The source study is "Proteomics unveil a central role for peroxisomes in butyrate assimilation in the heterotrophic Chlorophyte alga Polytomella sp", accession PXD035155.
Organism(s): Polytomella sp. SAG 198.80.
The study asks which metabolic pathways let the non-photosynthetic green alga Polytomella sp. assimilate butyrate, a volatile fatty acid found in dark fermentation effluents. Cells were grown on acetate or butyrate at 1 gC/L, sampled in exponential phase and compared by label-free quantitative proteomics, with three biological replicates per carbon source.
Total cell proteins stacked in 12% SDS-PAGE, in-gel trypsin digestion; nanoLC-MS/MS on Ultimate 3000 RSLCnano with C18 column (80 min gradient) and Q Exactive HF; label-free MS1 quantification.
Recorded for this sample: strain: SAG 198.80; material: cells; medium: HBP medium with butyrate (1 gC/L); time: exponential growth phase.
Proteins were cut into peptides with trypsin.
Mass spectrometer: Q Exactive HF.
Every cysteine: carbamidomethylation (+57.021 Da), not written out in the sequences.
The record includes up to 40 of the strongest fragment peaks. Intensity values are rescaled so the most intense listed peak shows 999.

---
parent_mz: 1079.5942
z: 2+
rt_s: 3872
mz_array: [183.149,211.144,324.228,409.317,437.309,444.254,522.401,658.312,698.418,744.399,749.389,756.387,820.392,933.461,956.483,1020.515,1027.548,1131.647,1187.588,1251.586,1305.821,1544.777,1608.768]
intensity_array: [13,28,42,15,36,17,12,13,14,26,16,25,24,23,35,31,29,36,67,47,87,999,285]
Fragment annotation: 444.254 [y4+], 820.392 [y7+], 933.461 [y8+], 1020.515 [y9+], 1251.586 [y11+], 1608.768 [y14+], 324.228 [b3+], 437.309 [b4+], 1027.548 [y10-CH4SO+], 1544.777 [y14-CH4SO+], 409.317 [a4+]
Putative peptide: LLPLLPLFCASLTQM(ox)PTAR, very likely
Modified residues: oxidation on M15
Molecular formula: C98H164N24O26S2
Monoisotopic mass: 2157.1690 Da
Error: +2.2 ppm
Cleavages seen: 8 of 18
Precursor neutral mass: 2157.174 Da
Order not shown by the fragments: L1-P3, P6-F8, C9-A10, T13-M15, P16-R19